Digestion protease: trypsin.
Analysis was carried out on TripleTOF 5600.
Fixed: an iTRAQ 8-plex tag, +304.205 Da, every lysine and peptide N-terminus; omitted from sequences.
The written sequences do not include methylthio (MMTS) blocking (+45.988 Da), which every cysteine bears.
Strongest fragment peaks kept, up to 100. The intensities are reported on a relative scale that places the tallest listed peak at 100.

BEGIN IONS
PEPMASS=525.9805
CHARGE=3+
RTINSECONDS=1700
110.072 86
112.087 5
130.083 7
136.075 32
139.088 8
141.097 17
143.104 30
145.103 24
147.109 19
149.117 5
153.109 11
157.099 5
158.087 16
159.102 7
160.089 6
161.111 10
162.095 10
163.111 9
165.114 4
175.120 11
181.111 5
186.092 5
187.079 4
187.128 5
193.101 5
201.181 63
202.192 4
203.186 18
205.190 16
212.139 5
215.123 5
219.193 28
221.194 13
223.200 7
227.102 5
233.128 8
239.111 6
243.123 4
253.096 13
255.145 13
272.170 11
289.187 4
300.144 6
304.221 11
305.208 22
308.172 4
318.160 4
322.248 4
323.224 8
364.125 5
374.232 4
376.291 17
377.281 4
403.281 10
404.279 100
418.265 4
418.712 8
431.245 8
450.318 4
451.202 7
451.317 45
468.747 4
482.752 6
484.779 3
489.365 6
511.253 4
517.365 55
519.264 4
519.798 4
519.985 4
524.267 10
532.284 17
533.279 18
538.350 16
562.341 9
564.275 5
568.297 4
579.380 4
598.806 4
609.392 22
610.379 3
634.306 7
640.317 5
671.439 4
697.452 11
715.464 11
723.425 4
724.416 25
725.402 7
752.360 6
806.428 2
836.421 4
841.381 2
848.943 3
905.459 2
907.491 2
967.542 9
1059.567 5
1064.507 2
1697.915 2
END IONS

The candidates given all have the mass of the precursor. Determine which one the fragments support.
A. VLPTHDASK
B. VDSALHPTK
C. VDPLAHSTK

Answer: A

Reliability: 99%
Fragment matches:
H immonium 110.072
a_1 376.291
b_1 404.279
y_5++ 431.245
y_1 451.317
a_2 489.365
b_2 517.365
b_7++ 519.798
precursor-H2O+++ 519.985
y_2 538.350
y_3 609.392
b_4-H2O 697.452
b_4 715.464
y_4 724.416
b_6 967.542
y_7 1059.567